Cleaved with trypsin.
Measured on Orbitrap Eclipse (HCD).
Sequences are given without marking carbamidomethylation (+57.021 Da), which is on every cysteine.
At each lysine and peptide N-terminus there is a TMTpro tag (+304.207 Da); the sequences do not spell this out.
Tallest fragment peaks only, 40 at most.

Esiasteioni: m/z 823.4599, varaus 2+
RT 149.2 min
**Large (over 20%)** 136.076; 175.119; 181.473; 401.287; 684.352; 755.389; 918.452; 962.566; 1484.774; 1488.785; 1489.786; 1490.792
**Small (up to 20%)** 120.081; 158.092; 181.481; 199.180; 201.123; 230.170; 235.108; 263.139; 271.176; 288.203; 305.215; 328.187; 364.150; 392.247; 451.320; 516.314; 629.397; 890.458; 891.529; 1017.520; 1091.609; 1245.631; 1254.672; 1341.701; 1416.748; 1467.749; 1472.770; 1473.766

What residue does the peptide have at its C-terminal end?
The residue is arginine (R).

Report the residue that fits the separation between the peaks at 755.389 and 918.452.
Subtraction gives 163.063, which matches the residue mass of tyrosine (Y) (163.063).

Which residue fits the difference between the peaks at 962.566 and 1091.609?
Delta = 129.043; match: glutamate (E) (residue mass 129.043).

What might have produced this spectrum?
SYEAYVLN(+0.98)IIR (almost certain)

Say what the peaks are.
136.076: Imm-Y | 158.092: y1-NH3 | 175.119: y1 | 235.108: internal AY | 263.139: internal YV | 271.176: y2-NH3 | 288.203: y2 | 305.215: tag ion | 328.187: internal VLN(+0.98) | 364.150: internal YEA | 392.247: b1 | 401.287: y3 | 516.314: y4 | 629.397: y5 | 684.352: b3 | 755.389: b4 | 890.458: a5 | 891.529: y7 | 918.452: b5 | 962.566: y8 | 1017.520: b6 | 1091.609: y9 | 1245.631: b8 | 1254.672: y10 | 1341.701: b9-NH3

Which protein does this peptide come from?
Sodium/potassium-transporting ATPase subunit beta-1 (Atp1b1, P14094, Mus musculus), residues 97 to 107.

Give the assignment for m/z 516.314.
The peak at m/z 516.314 comes from y4, that is, the last 4 residues (NIIR), charge 1+.